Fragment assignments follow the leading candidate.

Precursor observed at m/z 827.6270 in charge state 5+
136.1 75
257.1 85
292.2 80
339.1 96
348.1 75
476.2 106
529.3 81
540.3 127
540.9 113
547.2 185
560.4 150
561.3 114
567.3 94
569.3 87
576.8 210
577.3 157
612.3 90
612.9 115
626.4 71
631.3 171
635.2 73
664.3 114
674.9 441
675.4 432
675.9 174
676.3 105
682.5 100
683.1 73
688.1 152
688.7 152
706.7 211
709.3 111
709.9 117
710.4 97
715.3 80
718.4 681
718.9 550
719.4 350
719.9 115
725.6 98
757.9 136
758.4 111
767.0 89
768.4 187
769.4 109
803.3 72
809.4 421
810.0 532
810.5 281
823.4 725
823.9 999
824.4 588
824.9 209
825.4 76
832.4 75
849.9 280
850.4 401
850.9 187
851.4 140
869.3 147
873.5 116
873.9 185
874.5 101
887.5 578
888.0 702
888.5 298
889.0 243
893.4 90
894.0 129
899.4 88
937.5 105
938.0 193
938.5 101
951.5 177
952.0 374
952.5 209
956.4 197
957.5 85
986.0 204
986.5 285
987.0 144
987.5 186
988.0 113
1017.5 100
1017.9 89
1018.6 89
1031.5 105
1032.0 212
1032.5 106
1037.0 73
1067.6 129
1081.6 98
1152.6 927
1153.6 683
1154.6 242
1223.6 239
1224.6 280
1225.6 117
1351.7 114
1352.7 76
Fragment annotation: 560.4 [y5]; 631.3 [y6 +A]; 768.4 [y7 +H]; 869.3 [y8 +T]; 956.4 [y9 +S]; 1152.6 [y11 +PV]; 1223.6 [y12 +A]; 612.3 [y12++]; 1351.7 [y13 +Q]; 1037.0 [y20++]; 569.3 [b5]; 682.5 [b6 +I]; 540.3 [b9++ +IQR]; 674.9 [b12++ +PGD]; 718.4 [b13++ +S]; 767.0 [b14++ +P]; 823.4 [b15++ +I]; 888.0 [b16++ +Q]; 952.0 [b17++ +Q]; 1031.5 [b18++ +C[+57.0215]]; 1081.6 [b19++ +V]; 136.1 [Y immonium]; 769.4 [y7 13C]; 957.5 [y9 13C]; 1153.6 [y11 13C]; 1352.7 [y13 13C]
Leading candidate: RVAEIIIQRPGDSPIQQC[+57.0215]VSTSPSYQAPVSTHAGINTR [very strong]
Elemental formula: C176H289N55O58S; Theoretical neutral mass: 4133.1076 Da; Explained intensity: 33%; Backbone bonds with an ion: 19 of 37; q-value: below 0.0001; Protein's organism: Trichodesmium erythraeum

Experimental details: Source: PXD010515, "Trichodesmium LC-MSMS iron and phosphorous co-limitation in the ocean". Sample: Trichodesmium erythraeum IMS101. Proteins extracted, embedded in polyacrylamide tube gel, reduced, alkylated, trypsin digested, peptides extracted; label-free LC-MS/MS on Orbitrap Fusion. Conditions of this sample: strain: IMS101. Cleavage enzyme: trypsin. The spectra were recorded on Orbitrap Fusion. Fragments were measured at unit resolution, so match them within 0.5 m/z.